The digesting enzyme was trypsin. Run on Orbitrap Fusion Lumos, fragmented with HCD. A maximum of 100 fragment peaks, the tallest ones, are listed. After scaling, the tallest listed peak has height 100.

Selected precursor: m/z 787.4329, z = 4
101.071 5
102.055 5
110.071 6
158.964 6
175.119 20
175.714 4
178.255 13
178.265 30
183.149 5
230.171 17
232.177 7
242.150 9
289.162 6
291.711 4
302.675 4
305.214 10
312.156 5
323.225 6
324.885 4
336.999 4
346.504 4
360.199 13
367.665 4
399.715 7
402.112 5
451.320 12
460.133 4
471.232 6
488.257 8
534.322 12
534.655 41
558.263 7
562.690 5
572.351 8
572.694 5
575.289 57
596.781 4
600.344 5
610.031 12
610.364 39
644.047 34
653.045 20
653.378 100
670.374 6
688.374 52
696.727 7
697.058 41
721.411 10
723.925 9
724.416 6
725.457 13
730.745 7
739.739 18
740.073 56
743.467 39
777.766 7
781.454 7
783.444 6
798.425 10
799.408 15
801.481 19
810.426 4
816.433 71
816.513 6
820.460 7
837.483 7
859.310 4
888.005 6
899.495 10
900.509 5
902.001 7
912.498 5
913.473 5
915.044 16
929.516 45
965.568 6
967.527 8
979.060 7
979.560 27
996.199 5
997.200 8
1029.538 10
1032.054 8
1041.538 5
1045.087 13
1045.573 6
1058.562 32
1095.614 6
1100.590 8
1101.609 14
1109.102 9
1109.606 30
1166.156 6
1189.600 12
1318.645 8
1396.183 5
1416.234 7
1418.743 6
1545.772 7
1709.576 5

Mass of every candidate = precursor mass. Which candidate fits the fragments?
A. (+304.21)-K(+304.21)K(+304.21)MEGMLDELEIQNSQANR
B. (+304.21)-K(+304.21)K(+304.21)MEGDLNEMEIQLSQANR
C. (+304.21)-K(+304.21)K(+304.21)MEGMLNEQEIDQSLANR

Answer: B

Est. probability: 0.99
Peak annotations:
mz,ion
653.378,b9^3
816.433,y7
575.289,y5
740.073,b11^3
688.374,y6
929.516,y8
697.058,b10^3
534.655,b6^3
610.364,b8^3
1058.562,y9
1109.606,b11^2
979.560,b9^2
175.119,y1
801.481,b6^2
915.044,b8^2
799.408,y7-NH3
1045.087,b10^2
360.199,y3
1189.600,y10
798.425,y7-H2O
305.214,whole tag
242.150,internal IQ
1318.645,y11
572.351,b7^3
488.257,y4
1100.590,b11-H2O^2
399.715,y7-H2O^2
820.460,b13^3
777.766,b12^3
1545.772,y13
558.263,y5-NH3
1166.156,b12^2
471.232,y4-NH3
289.162,y2
102.055,imm E
1041.538,y9-NH3
912.498,y8-NH3
101.071,imm Q